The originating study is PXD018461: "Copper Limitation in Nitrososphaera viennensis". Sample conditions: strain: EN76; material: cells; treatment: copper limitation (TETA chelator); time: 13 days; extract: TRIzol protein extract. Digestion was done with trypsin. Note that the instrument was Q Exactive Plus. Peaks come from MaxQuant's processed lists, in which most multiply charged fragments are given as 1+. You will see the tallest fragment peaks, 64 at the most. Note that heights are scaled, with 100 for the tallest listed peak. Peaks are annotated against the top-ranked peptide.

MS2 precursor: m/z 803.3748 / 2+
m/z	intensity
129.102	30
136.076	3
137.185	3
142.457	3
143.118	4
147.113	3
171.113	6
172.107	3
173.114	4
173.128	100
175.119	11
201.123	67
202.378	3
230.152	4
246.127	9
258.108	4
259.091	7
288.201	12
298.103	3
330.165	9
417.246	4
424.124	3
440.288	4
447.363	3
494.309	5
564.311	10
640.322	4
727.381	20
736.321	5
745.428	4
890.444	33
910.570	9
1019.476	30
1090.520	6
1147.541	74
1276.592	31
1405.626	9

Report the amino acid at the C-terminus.
R = arginine.

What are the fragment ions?
m/z 175.119: y1
m/z 288.201: y2
m/z 417.246: y3
m/z 564.311: y4
m/z 727.381: y5
m/z 890.444: y6
m/z 1019.476: y7
m/z 1090.520: y8
m/z 1147.541: y9
m/z 1276.592: y10
m/z 1405.626: y11
m/z 201.123: b2
m/z 330.165: b3
m/z 173.128: a2
m/z 258.108: int. EGA
m/z 259.091: int. EE
m/z 136.076: immonium Y

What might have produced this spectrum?
* SLEEGAEYYFELR (99%)